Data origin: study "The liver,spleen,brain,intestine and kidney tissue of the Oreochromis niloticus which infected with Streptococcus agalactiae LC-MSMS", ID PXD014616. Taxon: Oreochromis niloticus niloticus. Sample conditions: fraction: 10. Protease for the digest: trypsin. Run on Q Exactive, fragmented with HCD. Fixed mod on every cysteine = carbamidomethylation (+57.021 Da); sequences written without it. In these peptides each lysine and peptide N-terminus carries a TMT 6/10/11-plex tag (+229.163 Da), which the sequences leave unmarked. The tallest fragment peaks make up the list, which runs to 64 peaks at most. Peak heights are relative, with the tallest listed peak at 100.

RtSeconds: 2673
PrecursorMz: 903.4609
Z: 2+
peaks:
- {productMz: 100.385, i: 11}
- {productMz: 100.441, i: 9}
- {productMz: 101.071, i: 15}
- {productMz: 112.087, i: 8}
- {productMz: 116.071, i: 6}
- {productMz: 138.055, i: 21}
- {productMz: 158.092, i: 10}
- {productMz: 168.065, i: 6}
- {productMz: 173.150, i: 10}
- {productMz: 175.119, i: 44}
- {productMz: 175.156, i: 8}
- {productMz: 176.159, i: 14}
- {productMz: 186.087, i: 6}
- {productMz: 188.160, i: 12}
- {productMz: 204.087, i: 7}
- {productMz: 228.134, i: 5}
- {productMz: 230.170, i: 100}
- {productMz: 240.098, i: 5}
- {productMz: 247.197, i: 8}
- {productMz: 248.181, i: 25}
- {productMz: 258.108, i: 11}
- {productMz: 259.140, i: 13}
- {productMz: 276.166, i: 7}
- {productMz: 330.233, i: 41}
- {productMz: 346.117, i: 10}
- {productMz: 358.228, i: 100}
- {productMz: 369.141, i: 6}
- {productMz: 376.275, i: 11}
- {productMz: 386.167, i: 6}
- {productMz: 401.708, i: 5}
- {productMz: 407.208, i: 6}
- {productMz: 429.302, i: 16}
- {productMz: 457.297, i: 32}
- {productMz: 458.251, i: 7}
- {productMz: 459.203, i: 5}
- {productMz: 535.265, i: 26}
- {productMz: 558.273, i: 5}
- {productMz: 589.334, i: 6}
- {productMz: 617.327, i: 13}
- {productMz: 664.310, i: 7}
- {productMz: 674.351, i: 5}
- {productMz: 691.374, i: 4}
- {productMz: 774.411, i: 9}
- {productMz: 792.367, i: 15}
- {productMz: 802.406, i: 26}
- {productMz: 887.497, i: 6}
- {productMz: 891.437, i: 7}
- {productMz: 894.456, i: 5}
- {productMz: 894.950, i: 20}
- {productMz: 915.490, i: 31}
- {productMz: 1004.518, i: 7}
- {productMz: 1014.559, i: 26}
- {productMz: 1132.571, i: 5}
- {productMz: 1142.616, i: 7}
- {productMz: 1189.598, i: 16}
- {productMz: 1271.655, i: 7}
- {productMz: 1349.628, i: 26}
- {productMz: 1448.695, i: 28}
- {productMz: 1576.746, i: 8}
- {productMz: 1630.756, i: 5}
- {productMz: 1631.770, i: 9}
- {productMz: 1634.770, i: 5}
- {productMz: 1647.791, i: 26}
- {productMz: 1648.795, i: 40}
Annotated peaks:
y(1) +R 175.12
y(2) +T 276.17
y(3) +M 407.21
y(4) +Q 535.27
y(5) +E 664.31
y(6) +Q 792.37
y(7) +V 891.44
y(8) +L 1004.52
y(9) +Q 1132.57
y(10) +G 1189.60
y(11) +C 1349.63
y(12) +V 1448.70
b(1) +Q 358.23
b(2) +V 457.30
b(3) +C 617.33
b(4) +G 674.35
b(5) +Q 802.41
b(6) +L 915.49
b(7) +V 1014.56
b(8) +Q 1142.62
b(9) +E 1271.66
y(1)-17 158.09
y(2)-17 259.14
y(9)-17(2+) 558.27
a(1) 330.23
a(2) 429.30
a(3) 589.33
a(5) 774.41
a(6) 887.50
parent-18(2+) 894.46
parent-17(2+) 894.95
int. GQ 186.09
int. VQ 228.13
int. QE-18 240.10
int. QE 258.11
int. CGQ 346.12
int. QEQ 386.17
int. CGQL 459.20
immonium Q 101.07
immonium R-17 112.09
whole tag 230.17
Rank 1: QVCGQLVQEQMTR (secure)
Theoretical neutral mass: 1804.9127 Da
Precursor error: -3.0 ppm
Matched intensity: 74%
Bonds covered: 12 of 12
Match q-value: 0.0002
Protein match: Collagen alpha-1(XII) chain (col12a1b, A0A669BA85)
Protein positions: 3298-3310
Organism: Oreochromis niloticus
Order not shown by the fragments: none